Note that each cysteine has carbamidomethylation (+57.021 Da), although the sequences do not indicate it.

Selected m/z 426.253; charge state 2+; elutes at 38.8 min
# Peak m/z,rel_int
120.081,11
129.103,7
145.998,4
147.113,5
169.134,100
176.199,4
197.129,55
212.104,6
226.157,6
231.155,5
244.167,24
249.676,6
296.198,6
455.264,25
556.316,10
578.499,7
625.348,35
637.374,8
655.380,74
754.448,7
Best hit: PVVTPNPK 99%
Chemical formula: C39H66N10O11
Calculated monoisotopic mass: 850.4913 Da
Intensity explained: 82%
Backbone bonds with an ion: 6 of 7
Source protein: Disabled homolog 2-interacting protein (DAB2IP, Q5VWQ8)
Taxon: Homo sapiens
Residues whose order the peaks leave open: P5-N6
Ion assignments: 169.13 is a2 | 655.38 is y6 | 197.13 is b2 | 455.26 is y4 | 244.17 is y2 | 556.32 is y5 | 637.37 is y6-H2O | 129.10 is y1-H2O | 754.45 is y7 | 296.20 is b3 | 226.16 is y2-H2O | 212.10 is int. PN | 147.11 is y1

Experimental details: Species sampled: Homo sapiens. Ions fragmented via HCD.